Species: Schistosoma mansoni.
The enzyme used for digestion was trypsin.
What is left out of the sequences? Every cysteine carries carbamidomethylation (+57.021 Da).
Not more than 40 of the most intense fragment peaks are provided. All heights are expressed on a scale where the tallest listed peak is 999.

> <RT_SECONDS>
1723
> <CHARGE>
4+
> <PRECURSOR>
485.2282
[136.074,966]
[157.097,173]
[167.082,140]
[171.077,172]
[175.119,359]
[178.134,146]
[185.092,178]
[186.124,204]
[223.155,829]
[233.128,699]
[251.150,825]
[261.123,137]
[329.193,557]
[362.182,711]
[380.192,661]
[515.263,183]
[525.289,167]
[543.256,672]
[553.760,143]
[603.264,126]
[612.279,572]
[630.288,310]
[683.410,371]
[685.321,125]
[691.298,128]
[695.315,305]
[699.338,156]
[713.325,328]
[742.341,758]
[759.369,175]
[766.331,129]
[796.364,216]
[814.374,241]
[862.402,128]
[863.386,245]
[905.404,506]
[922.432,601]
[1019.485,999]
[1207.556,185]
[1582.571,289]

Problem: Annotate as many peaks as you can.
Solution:
mz,ion
175.119,y1 +R
329.193,y3 +PG
759.369,y7
922.432,y8 +Y
1019.485,y9 +P
553.760,y10^2+ +S
1207.556,y11 +T
251.150,b2 +HI
380.192,b3 +E
543.256,b4 +Y
630.288,b5 +S
525.289,y5-NH3
685.321,y6-NH3
742.341,y7-NH3
905.404,y8-NH3
362.182,b3-H2O
612.279,b5-H2O
713.325,b6-H2O
814.374,b7-H2O
223.155,a2
515.263,a4
157.097,int. SP-CO
167.082,int. SP-H2O
185.092,int. SP
233.128,int. PY-CO
261.123,int. PY
691.298,int. PYGCGR
136.074,Y immonium

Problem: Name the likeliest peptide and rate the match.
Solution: HIEYSTTSPYGCGRPGR, secure, 99%

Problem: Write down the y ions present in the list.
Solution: y1, y3, y7, y8, y9, y10 and y11.

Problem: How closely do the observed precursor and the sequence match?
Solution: Since the calculated m/z is 485.2285, the error works out to -0.7 ppm.